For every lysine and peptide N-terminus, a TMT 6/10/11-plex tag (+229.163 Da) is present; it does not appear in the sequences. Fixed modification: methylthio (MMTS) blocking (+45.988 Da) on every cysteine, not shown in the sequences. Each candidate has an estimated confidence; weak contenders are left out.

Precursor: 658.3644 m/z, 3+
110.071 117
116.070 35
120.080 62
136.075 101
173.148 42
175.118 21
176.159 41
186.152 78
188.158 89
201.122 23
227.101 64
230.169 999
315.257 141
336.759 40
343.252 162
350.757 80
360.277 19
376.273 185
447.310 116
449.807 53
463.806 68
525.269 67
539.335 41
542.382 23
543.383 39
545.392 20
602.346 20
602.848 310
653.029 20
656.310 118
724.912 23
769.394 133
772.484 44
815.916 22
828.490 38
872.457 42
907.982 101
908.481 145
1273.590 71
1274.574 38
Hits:
  LKPEYDIMCK (99%)
PTMs: only the fixed ones; Molecular formula: C80[13C]12H152N15[15N]3O22S3; Calculated mass: 1972.0804 Da; Share of listed intensity explained: 63%; Cleavages seen: 7 of 9; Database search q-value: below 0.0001; Neutral mass: 1972.071 Da
Peak assignments:
110.071 117 n/a
116.070 35 n/a
120.080 62 n/a
136.075 101 immonium Y
173.148 42 n/a
175.118 21 n/a
176.159 41 n/a
186.152 78 n/a
188.158 89 n/a
201.122 23 n/a
227.101 64 n/a
230.169 999 tag ion
315.257 141 a1
336.759 40 n/a
343.252 162 b1
350.757 80 b2++
360.277 19 n/a
376.273 185 y1
447.310 116 n/a
449.807 53 n/a
463.806 68 b4++
525.269 67 y2
539.335 41 n/a
542.382 23 n/a
543.383 39 n/a
545.392 20 n/a
602.346 20 n/a
602.848 310 b6++
653.029 20 n/a
656.310 118 y3
724.912 23 b8++
769.394 133 y4
772.484 44 n/a
815.916 22 y9++
828.490 38 n/a
872.457 42 n/a
907.982 101 n/a
908.481 145 n/a
1273.590 71 n/a
1274.574 38 n/a

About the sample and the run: The study's record names Mus musculus and Rattus norvegicus. Digestion was done with trypsin. Instrument used: Q Exactive HF.